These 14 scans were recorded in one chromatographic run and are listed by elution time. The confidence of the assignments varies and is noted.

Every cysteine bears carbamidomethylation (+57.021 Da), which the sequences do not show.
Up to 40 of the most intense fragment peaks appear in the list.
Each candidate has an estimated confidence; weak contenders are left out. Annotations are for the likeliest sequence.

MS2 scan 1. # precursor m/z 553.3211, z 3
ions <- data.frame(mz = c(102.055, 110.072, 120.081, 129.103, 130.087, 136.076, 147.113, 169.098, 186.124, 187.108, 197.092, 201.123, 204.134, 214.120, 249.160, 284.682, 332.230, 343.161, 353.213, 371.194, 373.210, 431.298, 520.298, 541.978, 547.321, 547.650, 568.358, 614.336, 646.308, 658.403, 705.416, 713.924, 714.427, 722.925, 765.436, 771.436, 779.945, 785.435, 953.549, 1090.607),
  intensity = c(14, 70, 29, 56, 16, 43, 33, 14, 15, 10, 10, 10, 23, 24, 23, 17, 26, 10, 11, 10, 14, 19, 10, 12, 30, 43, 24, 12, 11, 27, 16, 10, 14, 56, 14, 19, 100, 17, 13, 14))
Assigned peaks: imm(E) 102.055, imm(H) 110.072, y1-H2O 129.103, y1-NH3 130.087, y1 147.113, a2 186.124, y2-NH3 187.108, b2-NH3 197.092, y2 204.134, b2 214.120, y5++ 284.682, y3 332.230, b3 343.161, y6++ 353.213, y4 431.298, y13+++ 520.298, parent-H2O+++ 547.321, parent-NH3+++ 547.650, y5 568.358, b10++ 614.336, y11++ 658.403, y6 705.416, y12-H2O++ 713.924, y12-H2O++ M+1 714.427, y12++ 722.925, y13-NH3++ 771.436, y13++ 779.945, b8 953.549, b9 1090.607
Rank 1: VNEVERLIHHVKGK
Confidence: very high
Modified residues: none; From protein: Amine oxidase [flavin-containing] B (MAOB, P27338); Organism: Homo sapiens

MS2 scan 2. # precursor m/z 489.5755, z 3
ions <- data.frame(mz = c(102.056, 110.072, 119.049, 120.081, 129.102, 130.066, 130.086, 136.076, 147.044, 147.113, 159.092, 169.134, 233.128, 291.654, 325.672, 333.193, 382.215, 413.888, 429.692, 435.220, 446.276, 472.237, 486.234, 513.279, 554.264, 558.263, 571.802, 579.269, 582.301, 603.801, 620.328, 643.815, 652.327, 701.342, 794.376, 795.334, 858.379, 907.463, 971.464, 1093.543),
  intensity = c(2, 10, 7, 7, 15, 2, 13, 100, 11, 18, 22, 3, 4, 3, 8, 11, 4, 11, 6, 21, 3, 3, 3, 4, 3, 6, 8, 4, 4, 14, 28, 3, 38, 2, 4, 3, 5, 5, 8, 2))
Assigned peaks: imm(E) 102.056, y1-H2O 129.102, y1-NH3 130.086, imm(Y) 136.076, y1 147.113, imm(W) 159.092, a2 233.128, y2 333.193, y10+++ 435.220, y3 446.276, y8++ 554.264, y9-CH4SO++ 571.802, int. PVRND 582.301, y9++ 603.801, y10-CH4SO++ 620.328, y10-NH3++ 643.815, y10++ 652.327
Rank 1: YPVRNDM(+15.99)ELWK
Confidence: very high
Modified residues: oxidation on M7; From protein: Sterol 26-hydroxylase, mitochondrial (CYP27A1, Q02318); Organism: Homo sapiens

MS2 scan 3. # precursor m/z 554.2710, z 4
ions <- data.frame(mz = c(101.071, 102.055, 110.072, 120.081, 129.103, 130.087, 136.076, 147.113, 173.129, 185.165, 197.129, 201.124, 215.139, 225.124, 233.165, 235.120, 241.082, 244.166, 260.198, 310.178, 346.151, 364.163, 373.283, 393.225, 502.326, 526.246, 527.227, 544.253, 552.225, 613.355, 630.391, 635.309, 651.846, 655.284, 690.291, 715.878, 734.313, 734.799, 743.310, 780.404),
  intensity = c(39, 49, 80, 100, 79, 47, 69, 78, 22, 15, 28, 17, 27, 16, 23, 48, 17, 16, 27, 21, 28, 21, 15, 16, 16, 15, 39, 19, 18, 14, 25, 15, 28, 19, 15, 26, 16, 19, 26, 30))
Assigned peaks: imm(Q) 101.071, imm(E) 102.055, imm(H) 110.072, y1-H2O 129.103, y1-NH3 130.087, imm(Y) 136.076, y1 147.113, b2 235.120, y2 260.198, b3-H2O 346.151, b3 364.163, y3 373.283, y4 502.326, b4 527.227, y5-NH3 613.355, y5 630.391, y10++ 651.846, b5 655.284, y11++ 715.878, b11-H2O++ 734.313, b11-NH3++ 734.799, b11++ 743.310, y12++ 780.404
Rank 1: HPEYQEQCRQEVQELLK
Confidence: very high
Modified residues: only the fixed ones; From protein: Cytochrome P450 4F11 (CYP4F11, Q9HBI6); Organism: Homo sapiens

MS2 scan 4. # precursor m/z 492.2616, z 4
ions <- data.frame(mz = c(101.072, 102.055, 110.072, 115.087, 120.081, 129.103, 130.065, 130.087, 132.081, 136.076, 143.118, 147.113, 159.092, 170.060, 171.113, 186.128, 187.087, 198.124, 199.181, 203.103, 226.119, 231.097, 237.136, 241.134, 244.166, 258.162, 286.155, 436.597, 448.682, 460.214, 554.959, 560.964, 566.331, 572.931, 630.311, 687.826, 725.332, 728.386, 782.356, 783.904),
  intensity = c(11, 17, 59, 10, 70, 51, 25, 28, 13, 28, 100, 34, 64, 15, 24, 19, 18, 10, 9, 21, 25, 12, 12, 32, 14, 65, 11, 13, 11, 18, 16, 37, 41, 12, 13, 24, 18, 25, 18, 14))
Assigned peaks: imm(Q) 101.072, imm(E) 102.055, imm(H) 110.072, y1-H2O 129.103, y1-NH3 130.087, y1 147.113, imm(W) 159.092, a2 258.162, b2 286.155, y15+++ 560.964, y13++ 728.386, y14-NH3++ 783.904
Rank 1: WVPQMGDHTEVLKGIQK
Confidence: low

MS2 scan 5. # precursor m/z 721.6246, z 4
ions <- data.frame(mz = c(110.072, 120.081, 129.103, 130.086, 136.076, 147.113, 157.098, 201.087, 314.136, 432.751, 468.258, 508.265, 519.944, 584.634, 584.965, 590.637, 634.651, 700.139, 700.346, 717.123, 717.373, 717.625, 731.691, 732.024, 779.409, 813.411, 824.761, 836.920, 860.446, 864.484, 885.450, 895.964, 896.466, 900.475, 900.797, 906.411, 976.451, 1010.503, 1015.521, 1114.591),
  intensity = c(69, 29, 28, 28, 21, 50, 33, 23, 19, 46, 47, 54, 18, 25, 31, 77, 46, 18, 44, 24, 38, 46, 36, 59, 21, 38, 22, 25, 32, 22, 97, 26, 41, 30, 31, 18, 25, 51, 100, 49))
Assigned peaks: imm(H) 110.072, imm(F) 120.081, y1-H2O 129.103, y1-NH3 130.086, y1 147.113, a2 157.098, int. AE 201.087, b3 314.136, y8++ 432.751, y4 468.258, b9++ 508.265, y14+++ 519.944, y16+++ 590.637, parent-H2O++++ 717.123, parent-NH3++++ 717.373, parent-NH3++++ M+1 717.625, y14++ 779.409, y15++ 836.920, y16++ 885.450, y24+++ 900.475, b18++ 1010.503, b9 1015.521, b10 1114.591
Rank 1: SPEVLRAFDVPDAEAREHPTVVPSHK
Confidence: high
Modified residues: none; From protein: Chloride channel CLIC-like protein 1 (CLCC1, Q96S66); Organism: Homo sapiens

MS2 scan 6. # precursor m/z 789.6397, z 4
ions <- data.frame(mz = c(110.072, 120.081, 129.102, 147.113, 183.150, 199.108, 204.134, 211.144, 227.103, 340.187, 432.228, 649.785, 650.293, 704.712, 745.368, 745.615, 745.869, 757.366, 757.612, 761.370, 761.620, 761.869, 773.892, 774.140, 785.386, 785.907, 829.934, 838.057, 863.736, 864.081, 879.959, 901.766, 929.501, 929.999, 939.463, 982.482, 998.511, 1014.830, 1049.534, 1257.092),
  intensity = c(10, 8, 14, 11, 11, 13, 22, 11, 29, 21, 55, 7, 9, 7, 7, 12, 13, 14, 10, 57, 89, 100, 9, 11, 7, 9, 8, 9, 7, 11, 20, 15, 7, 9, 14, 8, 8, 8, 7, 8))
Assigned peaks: imm(H) 110.072, y1-H2O 129.102, y1 147.113, a2 183.150, y2 204.134, b2 211.144, b3 340.187, y4 432.228, b12++ 649.785, y29++++ 761.370, y29++++ M+1 761.620, y29++++ M+2 761.869, parent-NH3++++ 785.386, y15++ 785.907, b24+++ 838.057, y25+++ 863.736, y17++ 879.959, y26+++ 901.766, y18++ 929.501, y18++ M+1 929.999, y27+++ 939.463, y28+++ 982.482, y29+++ 1014.830
Rank 1: IPEINSSDM(+15.99)SAHVTSPSGRVTEAEIVPMGK
Confidence: high
Modified residues: oxidation on M9; From protein: Filamin-B (FLNB, O75369); Organism: Homo sapiens

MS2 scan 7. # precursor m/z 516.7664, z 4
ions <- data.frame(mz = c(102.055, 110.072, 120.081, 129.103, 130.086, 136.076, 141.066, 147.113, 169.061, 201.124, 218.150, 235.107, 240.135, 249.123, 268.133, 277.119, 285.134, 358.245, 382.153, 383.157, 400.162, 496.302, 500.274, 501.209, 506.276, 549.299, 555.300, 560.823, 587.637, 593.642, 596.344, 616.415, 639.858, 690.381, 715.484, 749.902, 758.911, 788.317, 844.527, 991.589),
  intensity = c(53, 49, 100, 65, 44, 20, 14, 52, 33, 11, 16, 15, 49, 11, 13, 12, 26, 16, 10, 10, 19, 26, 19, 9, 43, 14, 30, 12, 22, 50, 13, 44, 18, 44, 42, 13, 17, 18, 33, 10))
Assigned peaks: a1 102.055, imm(H) 110.072, imm(F) 120.081, y1-H2O 129.103, y1-NH3 130.086, y1 147.113, b2-H2O 169.061, int. EF-CO 249.123, b3-H2O 268.133, int. EF 277.119, int. FH 285.134, y6++ 358.245, b4-H2O 383.157, int. DFH 400.162, y8++ 496.302, int. DFHT 501.209, y13+++ 506.276, y14+++ 555.300, y9++ 560.823, y15+++ 593.642, y10++ 596.344, y5 616.415, y11++ 639.858, y12++ 690.381, y6 715.484, y13-H2O++ 749.902, y13++ 758.911, y7 844.527, y8 991.589
Rank 1: EGVDFHTSAEFEVVRTIK
Confidence: very high
Modified residues: none; From protein: Beta-centractin (ACTR1B, P42025); Organism: Homo sapiens

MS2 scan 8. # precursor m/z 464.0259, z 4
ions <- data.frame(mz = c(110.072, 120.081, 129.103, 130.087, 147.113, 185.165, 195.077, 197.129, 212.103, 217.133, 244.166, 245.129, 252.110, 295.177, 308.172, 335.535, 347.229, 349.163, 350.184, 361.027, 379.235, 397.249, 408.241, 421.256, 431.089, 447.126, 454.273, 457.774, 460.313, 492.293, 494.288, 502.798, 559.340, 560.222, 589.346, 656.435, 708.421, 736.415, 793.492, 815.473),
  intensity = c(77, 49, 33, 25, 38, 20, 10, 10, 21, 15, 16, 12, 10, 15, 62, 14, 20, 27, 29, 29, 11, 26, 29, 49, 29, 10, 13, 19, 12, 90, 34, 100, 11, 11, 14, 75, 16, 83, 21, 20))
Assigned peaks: imm(H) 110.072, imm(F) 120.081, y1-H2O 129.103, y1-NH3 130.087, y1 147.113, int. PV 197.129, int. PN 212.103, int. PF-CO 217.133, int. PF 245.129, int. NH 252.110, b5++ 295.177, b2 308.172, y9+++ 335.535, y3 347.229, int. PNH 349.163, y7++ 397.249, b3 421.256, y8++ 454.273, y4 460.313, b4 492.293, y9-NH3++ 494.288, y9++ 502.798, y10++ 559.340, b5 589.346, y6 656.435, a6 708.421, b6 736.415, y7 793.492
Rank 1: (+42.01)-KHLAPFLPNHPVISLK
Confidence: very high
Modified residues: acetylation on the N-terminus; From protein: Glycine dehydrogenase (decarboxylating), mitochondrial (GLDC, P23378); Organism: Homo sapiens

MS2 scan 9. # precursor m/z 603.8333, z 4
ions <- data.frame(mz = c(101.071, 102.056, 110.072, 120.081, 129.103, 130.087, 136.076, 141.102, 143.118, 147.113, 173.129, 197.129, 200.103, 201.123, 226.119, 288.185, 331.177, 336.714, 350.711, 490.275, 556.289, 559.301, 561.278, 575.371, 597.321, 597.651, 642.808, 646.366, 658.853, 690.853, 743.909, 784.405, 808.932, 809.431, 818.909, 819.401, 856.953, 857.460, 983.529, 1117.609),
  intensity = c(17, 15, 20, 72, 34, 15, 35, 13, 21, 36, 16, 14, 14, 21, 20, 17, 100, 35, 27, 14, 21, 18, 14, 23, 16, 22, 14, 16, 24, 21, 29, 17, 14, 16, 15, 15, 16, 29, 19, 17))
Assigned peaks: imm(Q) 101.071, imm(E) 102.056, imm(F) 120.081, y1-H2O 129.103, y1-NH3 130.087, y1 147.113, b6++ 350.711, b4 490.275, y10++ 559.301, y12++ 658.853, y14++ 743.909, y16++ 856.953, y16++ M+1 857.460, b9 983.529, y10 1117.609
Rank 1: VFRSIPPEGLAQSELMRLPSGK
Confidence: high
Modified residues: none; From protein: Phenylalanine--tRNA ligase alpha subunit (FARSA, Q9Y285); Organism: Homo sapiens

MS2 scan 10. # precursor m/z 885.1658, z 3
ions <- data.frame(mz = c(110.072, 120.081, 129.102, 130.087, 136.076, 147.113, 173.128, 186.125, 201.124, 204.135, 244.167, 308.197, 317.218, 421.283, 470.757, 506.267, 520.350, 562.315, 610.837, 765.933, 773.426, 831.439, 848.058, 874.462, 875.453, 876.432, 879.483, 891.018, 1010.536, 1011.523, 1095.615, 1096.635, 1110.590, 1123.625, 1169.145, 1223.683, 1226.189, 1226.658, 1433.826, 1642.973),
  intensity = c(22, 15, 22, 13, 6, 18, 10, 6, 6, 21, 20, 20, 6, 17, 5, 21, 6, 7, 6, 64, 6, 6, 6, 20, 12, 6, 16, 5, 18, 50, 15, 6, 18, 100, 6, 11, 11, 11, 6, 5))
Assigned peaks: imm(H) 110.072, y1-H2O 129.102, y1-NH3 130.087, y1 147.113, y2-H2O 186.125, y2 204.135, int. LPP 308.197, y3 317.218, int. LPPI 421.283, y10++ 506.267, int. PPILV 520.350, b11++ 562.315, b12++ 610.837, y15++ 765.933, y8 773.426, y9 874.462, parent-NH3+++ 879.483, b10 1010.536, y10 1011.523, y11 1110.590, b11 1123.625, b23++ 1169.145, y12 1223.683, y24-H2O++ 1226.189, y24-NH3++ 1226.658, y14 1433.826, b16 1642.973
Rank 1: ALNQERVAAGLPPILVHTDAAQALGK
Confidence: high
Modified residues: none; From protein: Selenocysteine lyase (SCLY, Q96I15); Organism: Homo sapiens

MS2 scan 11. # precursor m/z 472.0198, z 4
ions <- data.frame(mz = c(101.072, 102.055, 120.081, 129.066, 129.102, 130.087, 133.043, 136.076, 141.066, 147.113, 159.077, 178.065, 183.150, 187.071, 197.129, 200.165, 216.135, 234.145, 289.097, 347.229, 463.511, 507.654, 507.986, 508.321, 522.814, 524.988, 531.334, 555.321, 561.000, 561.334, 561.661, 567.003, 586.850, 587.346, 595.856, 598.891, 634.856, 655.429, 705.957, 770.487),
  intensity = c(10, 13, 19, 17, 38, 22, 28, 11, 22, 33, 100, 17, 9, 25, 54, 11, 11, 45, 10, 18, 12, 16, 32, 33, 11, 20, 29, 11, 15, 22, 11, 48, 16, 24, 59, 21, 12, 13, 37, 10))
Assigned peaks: imm(Q) 101.072, imm(E) 102.055, y1-H2O 129.102, y1-NH3 130.087, imm(C(cam)) 133.043, y1 147.113, a2 159.077, b2 187.071, y2-H2O 216.135, y2 234.145, y3 347.229, y14+++ 567.003, y10++ 598.891, y11++ 655.429, y12++ 705.957
Rank 1: DACQTLLKRLEPIISK
Confidence: high
Modified residues: only the fixed ones; From protein: Aldehyde oxidase (AOX1, Q06278); Organism: Homo sapiens

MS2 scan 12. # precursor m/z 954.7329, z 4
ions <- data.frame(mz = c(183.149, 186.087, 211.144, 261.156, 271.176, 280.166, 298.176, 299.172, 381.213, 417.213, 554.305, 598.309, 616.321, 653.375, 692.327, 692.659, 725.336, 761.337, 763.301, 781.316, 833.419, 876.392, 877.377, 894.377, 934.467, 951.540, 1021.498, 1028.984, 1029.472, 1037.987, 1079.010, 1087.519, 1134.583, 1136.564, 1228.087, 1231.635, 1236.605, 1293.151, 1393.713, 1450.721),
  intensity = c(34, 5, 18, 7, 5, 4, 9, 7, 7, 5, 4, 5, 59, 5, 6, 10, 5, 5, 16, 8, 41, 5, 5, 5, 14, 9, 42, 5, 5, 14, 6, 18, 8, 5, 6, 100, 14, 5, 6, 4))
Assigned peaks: int. LP-CO 183.149, int. QG 186.087, int. LP 211.144, y2 261.156, int. PIS-H2O 280.166, int. PIS 298.176, int. LQG 299.172, y7++ 417.213, int. PTRQA 554.305, y11++ 616.321, int. PTRQAV 653.375, b7-H2O 763.301, b7 781.316, y7 833.419, b8-H2O 876.392, b8-NH3 877.377, y8 934.467, y9 1021.498, b20-H2O++ 1028.984, b20-NH3++ 1029.472, b20++ 1037.987, b21-NH3++ 1079.010, b21++ 1087.519, y10 1134.583, b25-NH3++ 1228.087, y11 1231.635, b25++ 1236.605, b26++ 1293.151
Rank 1: EAYM(+15.99)GNVLQGGEGQAPTRQAVLGAGLPISTPCTTINK
Confidence: high
Modified residues: oxidation on M4; From protein: Acetyl-CoA acetyltransferase, mitochondrial (ACAT1, P24752); Organism: Homo sapiens

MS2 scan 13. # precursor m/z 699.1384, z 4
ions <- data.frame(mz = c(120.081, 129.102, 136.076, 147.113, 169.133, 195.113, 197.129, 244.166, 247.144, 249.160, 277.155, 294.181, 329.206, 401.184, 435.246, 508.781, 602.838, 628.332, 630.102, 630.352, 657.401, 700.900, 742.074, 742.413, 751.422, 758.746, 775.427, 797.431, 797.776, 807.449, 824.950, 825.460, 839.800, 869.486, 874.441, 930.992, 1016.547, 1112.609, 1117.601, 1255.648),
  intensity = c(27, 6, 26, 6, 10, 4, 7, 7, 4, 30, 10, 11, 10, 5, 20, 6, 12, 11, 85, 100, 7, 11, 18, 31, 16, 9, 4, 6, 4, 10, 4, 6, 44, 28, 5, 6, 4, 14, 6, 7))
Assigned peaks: imm(F) 120.081, y1-H2O 129.102, imm(Y) 136.076, y1 147.113, int. PV-CO 169.133, int. PP 195.113, int. PV 197.129, y2 244.166, a2 249.160, b2 277.155, int. PPV 294.181, y6++ 329.206, y8++ 435.246, y9++ 508.781, y24++++ 630.102, y24++++ M+1 630.352, y6 657.401, y21+++ 742.074, y21+++ M+1 742.413, y23+++ 807.449, y24+++ 839.800, y8 869.486, y9 1016.547, y21++ 1112.609, y10 1117.601
Rank 1: LYPPVPGIGRELSTPVTFPDGRSLPK
Confidence: high
Modified residues: none

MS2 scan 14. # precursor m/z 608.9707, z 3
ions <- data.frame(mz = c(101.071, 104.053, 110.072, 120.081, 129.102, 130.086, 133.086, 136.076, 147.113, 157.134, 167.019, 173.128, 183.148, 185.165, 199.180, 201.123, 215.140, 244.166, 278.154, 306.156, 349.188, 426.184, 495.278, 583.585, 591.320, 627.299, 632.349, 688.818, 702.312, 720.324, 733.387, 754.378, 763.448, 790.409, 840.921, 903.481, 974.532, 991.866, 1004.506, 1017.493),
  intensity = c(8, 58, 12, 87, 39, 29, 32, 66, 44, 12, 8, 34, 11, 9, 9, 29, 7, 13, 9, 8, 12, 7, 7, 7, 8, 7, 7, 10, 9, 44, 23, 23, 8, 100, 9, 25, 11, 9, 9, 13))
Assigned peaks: imm(M) 104.053, y1-H2O 129.102, y1-NH3 130.086, y1 147.113, int. TI 215.140, y2 278.154, y3 349.188, y5 591.320, b7-H2O 702.312, b7 720.324, y7 733.387, y8 790.409, y9 903.481, y10 974.532, b10-H2O 1017.493
Rank 1: SM(+15.99)SSPTIMAIGAAELAMK
Confidence: high
Modified residues: oxidation on M2; From protein: 3-oxoacyl-[acyl-carrier-protein] synthase, mitochondrial (OXSM, Q9NWU1); Organism: Homo sapiens

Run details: Origin (species): Homo sapiens. The sample: method: Q Exactive, LC-MS/MS. Proteolytic enzyme: trypsin. The experiment used HCD for fragmentation.